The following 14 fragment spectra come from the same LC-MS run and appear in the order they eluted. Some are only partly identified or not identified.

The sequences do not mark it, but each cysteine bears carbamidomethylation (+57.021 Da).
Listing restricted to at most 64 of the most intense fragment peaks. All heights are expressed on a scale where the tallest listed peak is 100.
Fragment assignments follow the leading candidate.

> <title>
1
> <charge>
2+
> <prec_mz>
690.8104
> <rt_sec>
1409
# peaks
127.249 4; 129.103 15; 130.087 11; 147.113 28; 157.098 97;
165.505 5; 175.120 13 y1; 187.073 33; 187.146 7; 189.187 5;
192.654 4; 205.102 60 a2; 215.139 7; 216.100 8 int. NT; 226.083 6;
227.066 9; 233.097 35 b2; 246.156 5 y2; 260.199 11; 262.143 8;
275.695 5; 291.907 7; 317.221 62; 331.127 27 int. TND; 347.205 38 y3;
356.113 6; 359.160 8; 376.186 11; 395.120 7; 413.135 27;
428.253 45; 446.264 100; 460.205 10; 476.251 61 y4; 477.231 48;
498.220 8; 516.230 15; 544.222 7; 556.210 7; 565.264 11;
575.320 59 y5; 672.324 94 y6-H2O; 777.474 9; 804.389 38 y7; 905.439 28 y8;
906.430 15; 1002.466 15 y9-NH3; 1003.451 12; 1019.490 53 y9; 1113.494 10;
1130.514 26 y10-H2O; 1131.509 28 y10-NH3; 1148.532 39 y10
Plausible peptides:
* TMQ[Deamidated]NTNDVETAR (0.98)
Explained intensity: 48%
Protein match: Catenin beta-1 (CTNNB1, P35222)
Species: Homo sapiens
Measured neutral mass: 1379.606 Da
Order not fixed by the main ion series: T1-M2, N6-D7

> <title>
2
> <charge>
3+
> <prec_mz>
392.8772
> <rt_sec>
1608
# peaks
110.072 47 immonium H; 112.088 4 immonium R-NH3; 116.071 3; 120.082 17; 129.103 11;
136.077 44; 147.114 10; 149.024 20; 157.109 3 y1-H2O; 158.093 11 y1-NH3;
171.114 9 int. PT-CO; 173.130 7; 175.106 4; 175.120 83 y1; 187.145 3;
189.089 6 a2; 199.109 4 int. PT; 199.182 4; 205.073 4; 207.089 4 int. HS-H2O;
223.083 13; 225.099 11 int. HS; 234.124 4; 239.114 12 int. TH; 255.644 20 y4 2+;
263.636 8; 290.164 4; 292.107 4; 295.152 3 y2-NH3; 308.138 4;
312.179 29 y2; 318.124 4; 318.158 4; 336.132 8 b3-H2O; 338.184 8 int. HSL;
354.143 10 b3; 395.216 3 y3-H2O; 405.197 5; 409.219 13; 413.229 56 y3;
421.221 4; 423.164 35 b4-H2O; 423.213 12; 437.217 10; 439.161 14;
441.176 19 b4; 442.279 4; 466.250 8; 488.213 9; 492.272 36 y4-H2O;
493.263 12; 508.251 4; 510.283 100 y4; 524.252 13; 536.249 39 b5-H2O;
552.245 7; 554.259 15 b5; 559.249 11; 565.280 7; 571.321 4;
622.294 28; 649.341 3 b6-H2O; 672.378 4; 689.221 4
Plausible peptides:
* DTHSLLPTHR (0.99)
Explained intensity: 63%
Protein match: Cadherin-5 (CDH5, P33151)
Species: Homo sapiens
Measured neutral mass: 1175.610 Da
Order not fixed by the main ion series: D1-H3

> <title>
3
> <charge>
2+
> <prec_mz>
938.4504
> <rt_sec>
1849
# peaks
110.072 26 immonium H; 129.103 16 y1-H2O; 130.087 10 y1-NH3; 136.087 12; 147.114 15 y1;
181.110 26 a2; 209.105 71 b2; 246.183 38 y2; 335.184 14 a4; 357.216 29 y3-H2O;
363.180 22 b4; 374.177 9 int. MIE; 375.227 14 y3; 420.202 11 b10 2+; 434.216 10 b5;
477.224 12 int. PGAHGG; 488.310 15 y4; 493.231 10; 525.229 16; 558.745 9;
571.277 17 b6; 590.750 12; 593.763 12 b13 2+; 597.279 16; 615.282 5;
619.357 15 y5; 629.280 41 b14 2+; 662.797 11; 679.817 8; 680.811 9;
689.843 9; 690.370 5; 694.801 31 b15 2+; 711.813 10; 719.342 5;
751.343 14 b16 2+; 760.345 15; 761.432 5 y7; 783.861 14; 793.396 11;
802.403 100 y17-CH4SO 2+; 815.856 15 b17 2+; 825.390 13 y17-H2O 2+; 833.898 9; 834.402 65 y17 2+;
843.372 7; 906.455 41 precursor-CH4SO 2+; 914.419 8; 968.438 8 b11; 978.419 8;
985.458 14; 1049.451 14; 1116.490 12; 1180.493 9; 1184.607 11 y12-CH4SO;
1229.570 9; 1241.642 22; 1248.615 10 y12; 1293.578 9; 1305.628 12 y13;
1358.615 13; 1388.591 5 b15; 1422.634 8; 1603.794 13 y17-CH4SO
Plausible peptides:
* HAPGAHGGPGEM[Oxidation]AAMIEVK (0.99)
Explained intensity: 71%
Protein match: Cadherin-5 (CDH5, P33151)
Species: Homo sapiens
Measured neutral mass: 1874.886 Da
Order not fixed by the main ion series: H1-A2, P3-G4, G8-G10

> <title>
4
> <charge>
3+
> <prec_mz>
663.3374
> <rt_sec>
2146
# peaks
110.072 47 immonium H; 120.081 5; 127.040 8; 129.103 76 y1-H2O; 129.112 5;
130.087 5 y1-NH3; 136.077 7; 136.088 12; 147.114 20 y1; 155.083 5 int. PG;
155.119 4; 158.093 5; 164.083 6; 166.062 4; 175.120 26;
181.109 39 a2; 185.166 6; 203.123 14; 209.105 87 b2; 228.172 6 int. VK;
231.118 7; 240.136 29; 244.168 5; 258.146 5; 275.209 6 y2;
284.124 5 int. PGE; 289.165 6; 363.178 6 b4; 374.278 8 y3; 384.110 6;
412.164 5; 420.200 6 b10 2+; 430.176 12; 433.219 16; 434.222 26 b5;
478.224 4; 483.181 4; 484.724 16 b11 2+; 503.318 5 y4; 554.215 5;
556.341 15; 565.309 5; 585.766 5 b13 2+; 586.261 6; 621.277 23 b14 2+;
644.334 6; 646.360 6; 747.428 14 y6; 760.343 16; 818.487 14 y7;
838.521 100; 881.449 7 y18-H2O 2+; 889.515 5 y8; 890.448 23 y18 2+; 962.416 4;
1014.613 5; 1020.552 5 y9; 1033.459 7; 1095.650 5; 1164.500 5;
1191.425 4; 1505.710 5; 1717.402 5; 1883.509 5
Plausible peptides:
* HAPGAHGGPGEMAAMIEVKK (0.99)
Explained intensity: 53%
Protein match: Cadherin-5 (CDH5, P33151)
Species: Homo sapiens
Measured neutral mass: 1986.990 Da
Order not fixed by the main ion series: H1-A2, P3-G4, H6-G10, M15-I16

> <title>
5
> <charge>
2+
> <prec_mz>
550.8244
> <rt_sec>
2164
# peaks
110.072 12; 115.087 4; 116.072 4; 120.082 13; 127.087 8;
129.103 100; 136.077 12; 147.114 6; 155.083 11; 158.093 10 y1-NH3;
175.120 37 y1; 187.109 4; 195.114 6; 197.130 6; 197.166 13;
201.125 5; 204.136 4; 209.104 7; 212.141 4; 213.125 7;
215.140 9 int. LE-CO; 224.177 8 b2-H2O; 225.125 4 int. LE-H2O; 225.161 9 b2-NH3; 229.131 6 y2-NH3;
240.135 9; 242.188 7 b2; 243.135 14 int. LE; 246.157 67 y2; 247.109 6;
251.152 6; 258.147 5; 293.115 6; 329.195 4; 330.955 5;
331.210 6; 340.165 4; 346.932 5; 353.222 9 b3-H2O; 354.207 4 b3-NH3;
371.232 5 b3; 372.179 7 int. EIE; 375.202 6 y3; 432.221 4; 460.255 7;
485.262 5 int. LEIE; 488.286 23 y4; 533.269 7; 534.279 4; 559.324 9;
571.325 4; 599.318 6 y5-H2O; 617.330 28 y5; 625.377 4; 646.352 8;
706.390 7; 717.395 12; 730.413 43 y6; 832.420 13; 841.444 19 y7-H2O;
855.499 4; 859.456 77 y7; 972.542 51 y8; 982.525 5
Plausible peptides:
* KLEIEIEAR (0.99)
Explained intensity: 55%
Protein match: Abnormal spindle-like microcephaly-associated protein (ASPM, Q8IZT6)
Species: Homo sapiens
Measured neutral mass: 1099.634 Da
Order not fixed by the main ion series: none

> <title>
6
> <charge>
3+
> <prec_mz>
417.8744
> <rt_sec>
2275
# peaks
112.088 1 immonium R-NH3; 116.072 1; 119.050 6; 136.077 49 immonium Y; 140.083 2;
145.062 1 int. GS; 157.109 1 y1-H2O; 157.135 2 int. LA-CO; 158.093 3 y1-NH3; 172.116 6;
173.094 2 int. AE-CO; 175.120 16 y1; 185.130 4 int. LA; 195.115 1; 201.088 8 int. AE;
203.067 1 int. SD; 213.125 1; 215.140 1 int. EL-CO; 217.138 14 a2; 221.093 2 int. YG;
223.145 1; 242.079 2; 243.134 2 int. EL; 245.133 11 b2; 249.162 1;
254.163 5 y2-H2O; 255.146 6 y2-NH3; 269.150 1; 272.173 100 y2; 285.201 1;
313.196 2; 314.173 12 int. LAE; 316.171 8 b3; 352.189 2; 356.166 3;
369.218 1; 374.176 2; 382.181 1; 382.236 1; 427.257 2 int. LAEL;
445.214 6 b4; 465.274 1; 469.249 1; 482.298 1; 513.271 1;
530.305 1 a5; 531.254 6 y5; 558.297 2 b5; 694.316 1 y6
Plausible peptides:
* MLAELYGSDPR (0.99)
Explained intensity: 87%
Protein match: Cadherin-5 (CDH5, P33151)
Species: Homo sapiens
Measured neutral mass: 1250.601 Da
Order not fixed by the main ion series: M1-L2, G7-D9

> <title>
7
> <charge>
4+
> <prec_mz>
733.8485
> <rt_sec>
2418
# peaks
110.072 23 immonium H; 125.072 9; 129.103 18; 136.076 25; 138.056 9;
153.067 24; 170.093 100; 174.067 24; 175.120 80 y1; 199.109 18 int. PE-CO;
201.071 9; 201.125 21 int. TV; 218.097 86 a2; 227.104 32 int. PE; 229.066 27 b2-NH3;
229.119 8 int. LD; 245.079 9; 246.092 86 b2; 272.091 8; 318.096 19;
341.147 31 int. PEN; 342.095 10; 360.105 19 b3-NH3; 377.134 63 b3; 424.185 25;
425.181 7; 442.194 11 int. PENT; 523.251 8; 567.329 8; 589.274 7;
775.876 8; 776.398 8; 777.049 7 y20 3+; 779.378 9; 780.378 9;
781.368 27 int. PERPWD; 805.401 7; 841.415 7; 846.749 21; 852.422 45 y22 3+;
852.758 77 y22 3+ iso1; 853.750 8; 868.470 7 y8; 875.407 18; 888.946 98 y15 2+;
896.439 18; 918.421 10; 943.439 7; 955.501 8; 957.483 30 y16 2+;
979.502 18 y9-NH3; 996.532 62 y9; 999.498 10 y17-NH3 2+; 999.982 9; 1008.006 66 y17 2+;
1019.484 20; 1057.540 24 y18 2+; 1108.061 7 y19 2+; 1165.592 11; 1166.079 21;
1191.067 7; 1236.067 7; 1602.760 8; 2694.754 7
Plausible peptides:
* NMMPENTVTHPERPWDQGGITHLDR via the M+1 peak (0.70)
* NMMPEN[Deamidated]TVTHPERPWDQGGITHLDR (0.20)
Protein match: Protein O-linked-mannose beta-1,4-N-acetylglucosaminyltransferase 2 (POMGNT2, Q8NAT1)
Species: Homo sapiens
Measured neutral mass: 2931.365 Da (M+1 peak)

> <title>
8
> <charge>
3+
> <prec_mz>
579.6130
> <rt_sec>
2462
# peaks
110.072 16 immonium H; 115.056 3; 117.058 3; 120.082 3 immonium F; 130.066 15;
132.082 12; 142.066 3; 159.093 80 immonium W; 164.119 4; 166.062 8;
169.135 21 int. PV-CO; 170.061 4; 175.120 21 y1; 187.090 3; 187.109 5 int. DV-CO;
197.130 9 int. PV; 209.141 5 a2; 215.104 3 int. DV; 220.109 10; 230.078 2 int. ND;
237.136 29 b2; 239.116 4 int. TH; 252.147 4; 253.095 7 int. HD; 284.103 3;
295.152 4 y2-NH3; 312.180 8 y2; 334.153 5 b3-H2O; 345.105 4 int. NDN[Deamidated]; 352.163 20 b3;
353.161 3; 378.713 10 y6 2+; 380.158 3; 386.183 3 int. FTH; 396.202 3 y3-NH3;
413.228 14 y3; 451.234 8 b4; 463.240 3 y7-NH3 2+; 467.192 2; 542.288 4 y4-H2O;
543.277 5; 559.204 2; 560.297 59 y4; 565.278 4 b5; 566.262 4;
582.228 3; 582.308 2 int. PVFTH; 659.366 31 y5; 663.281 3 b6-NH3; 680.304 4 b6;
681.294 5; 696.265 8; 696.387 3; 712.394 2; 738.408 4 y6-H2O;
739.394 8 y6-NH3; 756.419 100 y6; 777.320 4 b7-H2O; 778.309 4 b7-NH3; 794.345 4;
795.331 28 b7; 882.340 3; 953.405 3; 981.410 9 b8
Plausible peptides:
* VHDVNDN[Deamidated]WPVFTHR (0.75)
* VHDVN[Deamidated]DNWPVFTHR (0.25)
Protein match: Cadherin-5 (CDH5, P33151)
Species: Homo sapiens
Measured neutral mass: 1735.817 Da

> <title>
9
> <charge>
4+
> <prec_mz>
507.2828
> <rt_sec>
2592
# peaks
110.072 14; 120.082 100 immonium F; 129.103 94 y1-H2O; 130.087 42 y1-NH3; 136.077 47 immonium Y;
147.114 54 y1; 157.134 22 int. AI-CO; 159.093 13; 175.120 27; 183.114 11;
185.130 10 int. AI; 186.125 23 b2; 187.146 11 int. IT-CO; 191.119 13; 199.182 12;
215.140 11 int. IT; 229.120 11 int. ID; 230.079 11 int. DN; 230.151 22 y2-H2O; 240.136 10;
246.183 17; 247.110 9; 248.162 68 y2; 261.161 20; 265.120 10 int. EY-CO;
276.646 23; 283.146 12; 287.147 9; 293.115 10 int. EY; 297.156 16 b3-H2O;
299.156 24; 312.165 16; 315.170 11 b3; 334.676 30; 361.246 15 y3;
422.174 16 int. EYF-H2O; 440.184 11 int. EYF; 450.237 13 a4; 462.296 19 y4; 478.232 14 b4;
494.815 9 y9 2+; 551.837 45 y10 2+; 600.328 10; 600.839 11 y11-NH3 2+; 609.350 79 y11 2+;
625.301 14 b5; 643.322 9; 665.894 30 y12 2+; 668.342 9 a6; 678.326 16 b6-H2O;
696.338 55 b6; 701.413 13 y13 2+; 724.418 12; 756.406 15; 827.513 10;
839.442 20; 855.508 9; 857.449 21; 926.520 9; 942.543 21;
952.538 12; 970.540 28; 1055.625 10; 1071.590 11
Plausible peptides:
* GKEYFAIDNSGRIITITK (0.99)
Explained intensity: 67%
Protein match: Cadherin-5 (CDH5, P33151)
Species: Homo sapiens
Measured neutral mass: 2025.102 Da
Order not fixed by the main ion series: G1-K2, S10-I14

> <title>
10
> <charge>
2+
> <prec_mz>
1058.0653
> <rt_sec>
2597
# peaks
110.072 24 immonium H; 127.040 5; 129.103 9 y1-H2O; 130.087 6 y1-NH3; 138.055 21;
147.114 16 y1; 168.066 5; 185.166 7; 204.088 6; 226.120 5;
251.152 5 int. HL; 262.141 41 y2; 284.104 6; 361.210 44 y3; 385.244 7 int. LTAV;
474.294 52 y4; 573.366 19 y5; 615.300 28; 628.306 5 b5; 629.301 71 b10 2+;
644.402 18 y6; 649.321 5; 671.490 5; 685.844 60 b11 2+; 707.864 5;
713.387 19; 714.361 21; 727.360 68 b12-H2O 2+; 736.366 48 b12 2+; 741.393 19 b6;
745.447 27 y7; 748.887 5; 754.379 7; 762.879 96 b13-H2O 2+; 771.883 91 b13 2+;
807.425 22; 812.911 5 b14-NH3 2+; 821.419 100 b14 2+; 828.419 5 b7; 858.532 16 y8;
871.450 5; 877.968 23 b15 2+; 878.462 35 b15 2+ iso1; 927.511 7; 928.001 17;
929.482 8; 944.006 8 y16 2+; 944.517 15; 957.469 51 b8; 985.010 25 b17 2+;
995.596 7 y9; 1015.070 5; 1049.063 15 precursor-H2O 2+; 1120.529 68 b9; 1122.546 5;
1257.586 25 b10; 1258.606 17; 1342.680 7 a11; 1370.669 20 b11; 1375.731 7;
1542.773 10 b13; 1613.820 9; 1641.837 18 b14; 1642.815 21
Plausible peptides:
* LDRENISEYHLTAVIVDK (0.99)
Explained intensity: 80%
Protein match: Cadherin-5 (CDH5, P33151)
Species: Homo sapiens
Measured neutral mass: 2114.116 Da
Order not fixed by the main ion series: L1-D2, R3-N5

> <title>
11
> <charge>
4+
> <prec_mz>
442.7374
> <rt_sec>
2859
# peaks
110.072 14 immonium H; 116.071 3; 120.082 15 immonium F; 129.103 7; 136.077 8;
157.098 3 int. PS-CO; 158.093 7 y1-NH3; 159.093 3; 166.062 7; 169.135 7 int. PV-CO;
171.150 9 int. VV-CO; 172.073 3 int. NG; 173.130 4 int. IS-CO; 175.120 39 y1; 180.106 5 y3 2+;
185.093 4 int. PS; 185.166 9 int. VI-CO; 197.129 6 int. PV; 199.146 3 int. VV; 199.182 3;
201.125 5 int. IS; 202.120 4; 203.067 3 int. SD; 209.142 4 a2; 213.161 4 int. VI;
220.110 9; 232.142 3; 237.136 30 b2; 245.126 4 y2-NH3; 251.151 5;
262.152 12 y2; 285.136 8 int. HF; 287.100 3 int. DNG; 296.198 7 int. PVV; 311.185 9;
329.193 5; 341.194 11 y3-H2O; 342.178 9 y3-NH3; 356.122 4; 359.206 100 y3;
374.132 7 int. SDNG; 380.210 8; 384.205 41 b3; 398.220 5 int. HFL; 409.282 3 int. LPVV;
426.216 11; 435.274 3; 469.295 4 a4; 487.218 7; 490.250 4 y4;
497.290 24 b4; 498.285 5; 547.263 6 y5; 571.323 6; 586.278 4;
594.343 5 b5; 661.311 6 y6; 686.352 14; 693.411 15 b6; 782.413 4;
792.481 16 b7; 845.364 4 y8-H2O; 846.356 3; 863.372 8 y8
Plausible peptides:
* VHFLPVVISDNGMPSR (0.99)
Explained intensity: 78%
Protein match: Cadherin-5 (CDH5, P33151)
Species: Homo sapiens
Measured neutral mass: 1766.920 Da
Order not fixed by the main ion series: V1-H2, S9-D10

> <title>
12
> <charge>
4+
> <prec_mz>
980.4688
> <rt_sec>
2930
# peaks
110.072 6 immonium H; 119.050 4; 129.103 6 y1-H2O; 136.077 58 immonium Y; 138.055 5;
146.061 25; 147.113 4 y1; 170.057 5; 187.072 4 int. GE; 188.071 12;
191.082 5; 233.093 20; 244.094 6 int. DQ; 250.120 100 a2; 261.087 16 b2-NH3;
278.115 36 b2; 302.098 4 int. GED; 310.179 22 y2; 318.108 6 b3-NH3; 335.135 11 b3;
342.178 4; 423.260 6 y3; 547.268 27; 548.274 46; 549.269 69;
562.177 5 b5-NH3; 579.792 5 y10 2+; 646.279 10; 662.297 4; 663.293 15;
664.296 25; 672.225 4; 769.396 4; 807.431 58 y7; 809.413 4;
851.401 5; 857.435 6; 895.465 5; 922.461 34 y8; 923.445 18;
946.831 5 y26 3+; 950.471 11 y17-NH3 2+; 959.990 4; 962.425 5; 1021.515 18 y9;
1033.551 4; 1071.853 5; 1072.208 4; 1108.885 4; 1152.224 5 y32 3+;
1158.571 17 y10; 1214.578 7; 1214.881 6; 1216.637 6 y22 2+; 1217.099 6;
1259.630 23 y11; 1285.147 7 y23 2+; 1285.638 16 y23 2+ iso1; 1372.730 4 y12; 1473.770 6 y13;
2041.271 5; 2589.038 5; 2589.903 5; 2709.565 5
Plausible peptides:
* NYGEDQSNGDLGVHSGEELQLTTTITHVDGPTEIYK via the M+1 peak (0.85)
Explained intensity: 57%
Protein match: Protein wntless homolog (WLS, Q5T9L3)
Species: Homo sapiens
Measured neutral mass: 3917.846 Da (M+1 peak)
Order not fixed by the main ion series: N1-Y2, D5-D10, L11-V13, S15-T23, G30-E33

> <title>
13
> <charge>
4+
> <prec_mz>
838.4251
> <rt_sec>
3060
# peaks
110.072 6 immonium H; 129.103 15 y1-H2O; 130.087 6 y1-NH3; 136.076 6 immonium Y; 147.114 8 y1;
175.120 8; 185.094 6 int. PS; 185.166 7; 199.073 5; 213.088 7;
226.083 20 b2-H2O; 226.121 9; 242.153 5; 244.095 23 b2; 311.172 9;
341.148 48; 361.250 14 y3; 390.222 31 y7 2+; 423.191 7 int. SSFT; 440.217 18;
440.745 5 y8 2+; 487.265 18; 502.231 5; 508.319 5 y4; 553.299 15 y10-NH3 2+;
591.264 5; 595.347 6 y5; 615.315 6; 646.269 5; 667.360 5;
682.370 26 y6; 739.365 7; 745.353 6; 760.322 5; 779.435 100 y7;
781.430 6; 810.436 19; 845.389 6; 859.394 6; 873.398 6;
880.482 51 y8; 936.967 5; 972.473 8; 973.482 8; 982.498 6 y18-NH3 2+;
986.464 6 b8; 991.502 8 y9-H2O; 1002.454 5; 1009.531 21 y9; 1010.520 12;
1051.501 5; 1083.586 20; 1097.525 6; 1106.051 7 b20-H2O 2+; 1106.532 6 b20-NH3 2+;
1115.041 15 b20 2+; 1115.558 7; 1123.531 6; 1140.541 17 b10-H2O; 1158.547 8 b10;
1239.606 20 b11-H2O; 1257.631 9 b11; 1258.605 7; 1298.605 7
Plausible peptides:
* ENISEYHLTAVIVDKDTGENLETPSSFTIK (0.90)
Explained intensity: 60%
Protein match: Cadherin-5 (CDH5, P33151)
Species: Homo sapiens
Measured neutral mass: 3349.671 Da
Order not fixed by the main ion series: E1-N2, I3-L8, T9-A10, I12-N20, T28-I29

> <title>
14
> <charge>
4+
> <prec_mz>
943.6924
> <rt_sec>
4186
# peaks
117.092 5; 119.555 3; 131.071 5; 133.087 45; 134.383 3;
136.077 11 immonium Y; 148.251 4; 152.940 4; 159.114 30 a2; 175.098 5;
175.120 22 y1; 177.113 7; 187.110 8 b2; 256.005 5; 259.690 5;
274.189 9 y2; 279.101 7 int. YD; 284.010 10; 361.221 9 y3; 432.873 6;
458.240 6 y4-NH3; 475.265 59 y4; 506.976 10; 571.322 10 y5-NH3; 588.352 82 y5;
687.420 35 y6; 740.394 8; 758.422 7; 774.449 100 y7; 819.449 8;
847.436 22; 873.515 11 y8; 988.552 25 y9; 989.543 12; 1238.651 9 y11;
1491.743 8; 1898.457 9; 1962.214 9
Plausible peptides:
* SVPEIHEQLVTYDEEGGGEM[Oxidation]DTTSYDVSVLNSVR (0.90)
Explained intensity: 69%
Protein match: Cadherin-5 (CDH5, P33151)
Species: Homo sapiens
Measured neutral mass: 3770.740 Da
Order not fixed by the main ion series: S1-V2, P3-T23, S24-Y25

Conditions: Taxonomy: Homo sapiens. Digested with trypsin. Fragmented by HCD.